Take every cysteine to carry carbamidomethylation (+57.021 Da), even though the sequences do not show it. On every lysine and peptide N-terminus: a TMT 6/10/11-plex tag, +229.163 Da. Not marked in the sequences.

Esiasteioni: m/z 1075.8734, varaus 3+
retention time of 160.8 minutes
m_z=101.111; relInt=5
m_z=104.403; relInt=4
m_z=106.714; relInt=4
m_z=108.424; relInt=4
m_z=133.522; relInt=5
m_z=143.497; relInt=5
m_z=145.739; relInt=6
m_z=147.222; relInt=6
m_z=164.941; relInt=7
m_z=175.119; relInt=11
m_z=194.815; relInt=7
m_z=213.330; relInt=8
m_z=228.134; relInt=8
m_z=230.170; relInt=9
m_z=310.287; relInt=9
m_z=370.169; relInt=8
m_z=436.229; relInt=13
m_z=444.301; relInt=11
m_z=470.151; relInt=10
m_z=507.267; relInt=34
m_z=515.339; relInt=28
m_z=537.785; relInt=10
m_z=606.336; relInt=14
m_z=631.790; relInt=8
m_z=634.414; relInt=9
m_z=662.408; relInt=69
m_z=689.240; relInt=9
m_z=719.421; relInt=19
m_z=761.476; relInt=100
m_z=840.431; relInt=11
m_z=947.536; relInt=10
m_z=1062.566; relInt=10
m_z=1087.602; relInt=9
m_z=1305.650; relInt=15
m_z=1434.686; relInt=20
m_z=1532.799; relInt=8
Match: ITAFVPNDGCLNFIEENDEVLVAGFGR
Probability correct: 0.99
Alternative assignments: -
PTMs: only the fixed ones
Formula: C141[13C]4H222N35[15N]O45S
Theoretical neutral mass: 3224.6015 Da
Precursor error: -1.0 ppm
Cleavages seen: 14 of 26
From protein: Small ribosomal subunit protein uS12 (RPS23, A0ABI7Z9Q5)
Residues: 153-179
Protein's organism: Felis catus
Order taken from the database: I1-T2, P6-D8, G9-I14, E16-N17, E19-V20, G24-G26
Peak labels: 175.119 y1 | 228.134 int(LN) | 230.170 intact tag | 436.229 y4 | 444.301 b2 | 507.267 y5 | 515.339 b3 | 606.336 y6 | 634.414 a4 | 662.408 b4 | 719.421 y7 | 761.476 b5 | 947.536 y9 | 1062.566 y10 | 1087.602 b8 | 1305.650 y12 | 1434.686 y13

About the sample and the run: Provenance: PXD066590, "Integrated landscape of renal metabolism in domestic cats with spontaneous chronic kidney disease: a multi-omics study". The sample analysed here came from Felis catus. Conditions of this sample: material: kidney medulla. The digest was prepared with trypsin. For these measurements the instrument was Orbitrap Fusion Lumos.